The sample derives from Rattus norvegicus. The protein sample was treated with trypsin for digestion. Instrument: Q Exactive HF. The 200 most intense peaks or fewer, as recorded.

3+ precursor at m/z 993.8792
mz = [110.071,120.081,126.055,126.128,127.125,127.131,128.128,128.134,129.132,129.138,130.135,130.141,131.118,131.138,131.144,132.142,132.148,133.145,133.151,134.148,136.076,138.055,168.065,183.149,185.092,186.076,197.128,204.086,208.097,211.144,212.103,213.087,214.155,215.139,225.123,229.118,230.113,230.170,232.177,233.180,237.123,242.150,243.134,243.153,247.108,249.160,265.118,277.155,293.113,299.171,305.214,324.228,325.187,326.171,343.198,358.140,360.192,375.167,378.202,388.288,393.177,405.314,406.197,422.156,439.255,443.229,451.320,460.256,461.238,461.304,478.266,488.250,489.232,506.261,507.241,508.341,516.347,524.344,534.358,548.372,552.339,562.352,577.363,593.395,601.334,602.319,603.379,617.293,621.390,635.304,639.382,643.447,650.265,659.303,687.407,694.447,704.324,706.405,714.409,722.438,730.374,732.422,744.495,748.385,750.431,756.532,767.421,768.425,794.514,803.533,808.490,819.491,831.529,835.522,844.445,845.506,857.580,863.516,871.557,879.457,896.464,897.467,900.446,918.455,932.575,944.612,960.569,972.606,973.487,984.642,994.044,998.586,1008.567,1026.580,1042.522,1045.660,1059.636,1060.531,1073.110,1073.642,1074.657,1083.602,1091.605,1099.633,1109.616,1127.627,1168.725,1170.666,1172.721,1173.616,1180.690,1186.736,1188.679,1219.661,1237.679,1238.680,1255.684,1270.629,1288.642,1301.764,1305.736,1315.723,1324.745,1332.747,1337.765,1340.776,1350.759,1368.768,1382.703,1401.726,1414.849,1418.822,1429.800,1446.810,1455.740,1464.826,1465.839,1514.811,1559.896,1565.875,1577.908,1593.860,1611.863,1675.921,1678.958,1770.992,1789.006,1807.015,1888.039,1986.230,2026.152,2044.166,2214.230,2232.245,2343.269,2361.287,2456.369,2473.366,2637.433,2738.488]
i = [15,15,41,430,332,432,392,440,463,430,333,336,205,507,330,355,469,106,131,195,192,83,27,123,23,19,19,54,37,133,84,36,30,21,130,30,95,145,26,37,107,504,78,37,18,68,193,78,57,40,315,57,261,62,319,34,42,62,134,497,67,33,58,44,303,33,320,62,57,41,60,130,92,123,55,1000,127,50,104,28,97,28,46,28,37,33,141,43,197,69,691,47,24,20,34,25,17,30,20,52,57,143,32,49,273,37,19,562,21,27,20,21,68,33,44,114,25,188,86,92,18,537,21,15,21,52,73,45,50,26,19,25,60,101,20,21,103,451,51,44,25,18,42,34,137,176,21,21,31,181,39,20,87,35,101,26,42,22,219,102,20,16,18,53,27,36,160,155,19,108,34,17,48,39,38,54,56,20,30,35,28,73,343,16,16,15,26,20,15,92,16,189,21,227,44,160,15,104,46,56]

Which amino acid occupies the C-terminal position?
Residue: lysine (K).

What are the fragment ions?
y2+ (508.34), y3+ (639.38), y4+ (768.43), y5+ (897.47), reporter (131.14), b2+ (242.15), reporter (132.15), reporter (129.13), y6+ (1060.53), reporter (128.13), reporter (127.13), reporter (129.14), reporter (126.13), reporter (128.13), reporter (132.14), y11+ (1611.86), reporter (130.14), reporter (130.14), reporter (127.13), reporter (131.14), y1+ (451.32), b3+ (343.20), cleaved tag (305.21), int. PIID (439.26), int. ESTK[TMTpro] (750.43), b3-H2O+ (325.19), y14+ (2232.25), y8+ (1288.64), int. STK[TMTpro] (621.39), reporter (134.15), int. TY (265.12), imm. Y (136.08), y12+ (2044.17), y7+ (1173.62), y15+ (2361.29), b9-H2O+ (1350.76), b9+ (1368.77), int. STK[TMTpro]-H2O (603.38), int. TYL (378.20), int. PI (211.14), reporter (133.15), b4-H2O+ (488.25), b2-NH3+ (225.12), int. TK[TMTpro]-H2O (516.35), b4+ (506.26), int. PI-CO (183.15), y9+ (1401.73), int. TY-CO (237.12), reporter (133.15), int. TK[TMTpro] (534.36), y16++ (1237.68), int. PIIDL (552.34), int. QT (230.11), b4-NH3+ (489.23), y5-H2O+ (879.46), int. QT-H2O (212.10), int. YL (277.16), int. LE (243.13), y11-H2O+ (1593.86), int. YL-CO (249.16), int. QTY (393.18), int. QTY-H2O (375.17), b3-NH3+ (326.17), a4+ (478.27), int. YLE (406.20), int. PII (324.23), int. YE (293.11), b6-H2O+ (730.37), y18+ (2738.49), int. TYLE (507.24), y13++ (1073.11), b6+ (748.39), int. K[TMTpro]PI (643.45), y17+ (2637.43), int. YEE (422.16), y15-H2O+ (2343.27), int. TYL-H2O (360.19), int. K[TMTpro]PII (756.53), b2+ 13C (243.15), b5-H2O+ (601.33), a9+ (1340.78), b5-NH3+ (602.32), int. TK[TMTpro]PI (744.50), int. ID (229.12), a2+ (214.16), b13-H2O+ (1789.01), y8-H2O+ (1270.63), int. LE-CO (215.14), y14-H2O+ (2214.23), y10+ (1514.81), y6-H2O+ (1042.52), b13+ (1807.02), int. TY-H2O (247.11), y12-H2O+ (2026.15), y16-H2O+ (2456.37), b8-H2O+ (918.46)

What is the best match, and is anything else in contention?
IQTYLESTK[TMTpro]PIIDLYEEMGK[TMTpro] [confident]

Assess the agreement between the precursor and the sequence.
The calculated m/z equals 993.8797; accordingly, the error equals -0.5 ppm.

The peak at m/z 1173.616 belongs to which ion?
m/z 1173.616: y7+, the last 7 residues (LYEEMGK), charge 1+.

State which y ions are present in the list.
y1, y2, y3, y4, y5, y6, y7, y8, y9, y10, y11, y12, y13, y14, y15, y16, y17 and y18.

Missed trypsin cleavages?
Missed sites: 0.